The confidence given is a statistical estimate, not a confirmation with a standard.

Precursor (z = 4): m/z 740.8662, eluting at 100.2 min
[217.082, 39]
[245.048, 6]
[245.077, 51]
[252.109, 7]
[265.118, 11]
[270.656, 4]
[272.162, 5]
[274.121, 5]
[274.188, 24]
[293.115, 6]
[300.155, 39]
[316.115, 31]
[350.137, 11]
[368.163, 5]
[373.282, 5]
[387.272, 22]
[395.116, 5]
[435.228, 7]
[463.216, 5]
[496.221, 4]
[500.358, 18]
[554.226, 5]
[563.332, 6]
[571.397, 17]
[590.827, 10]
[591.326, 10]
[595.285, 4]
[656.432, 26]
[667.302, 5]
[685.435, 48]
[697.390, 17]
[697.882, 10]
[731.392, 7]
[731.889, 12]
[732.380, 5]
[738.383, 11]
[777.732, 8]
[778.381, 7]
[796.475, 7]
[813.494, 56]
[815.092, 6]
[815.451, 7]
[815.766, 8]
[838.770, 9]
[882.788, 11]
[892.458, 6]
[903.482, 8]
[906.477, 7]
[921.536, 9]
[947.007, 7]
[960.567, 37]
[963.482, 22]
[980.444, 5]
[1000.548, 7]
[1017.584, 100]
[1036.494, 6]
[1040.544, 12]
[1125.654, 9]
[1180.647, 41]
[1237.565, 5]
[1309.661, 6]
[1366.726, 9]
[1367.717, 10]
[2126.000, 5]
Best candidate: DEAMAIGGHWSPSLDGPNPEKDPSVLIK
Match probability: 90%
Modified residues: none
Chemical formula: C130H202N34O43S
Precursor error: -1.0 ppm
Share of listed intensity explained: 24%
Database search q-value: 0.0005
From protein: Cell division cycle and apoptosis regulator protein 1 (Ccar1, Q8CH18)
Taxon: Mus musculus
Neutral mass: 2959.436 Da
Residues the ladder does not order: D1-E2, I6-W10, P12-D15, G16-N18, P19-D22, P23-V25, L26-K28
Peaks accounted for: 245.08 [b2]; 217.08 [a2]; 316.12 [b3]; 656.43 [y6]; 697.39 [y13++]; 1125.65 [y10]; 838.77 [y24+++]; 903.48 [y17++]; 947.01 [y18++]; 252.11 [int GGH]; 563.33 [y10++]; 815.09 [y23+++]; 373.28 [y3]; 274.12 [int AMA]
Likely interfering peptide: LGEYGFQNAILVR (2+), giving 274.19 [y2]; 300.16 [b3]; 387.27 [y3]; 500.36 [y4]; 571.40 [y5]; 685.44 [y6]; 813.49 [y7]; 960.57 [y8]; 980.44 [b9]; 1017.58 [y9]; 1180.65 [y10]

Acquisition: Taxon: Mus musculus. Digestion protease: trypsin. The mass spectrometer used was Orbitrap Exploris 480, with HCD as the fragmentation method.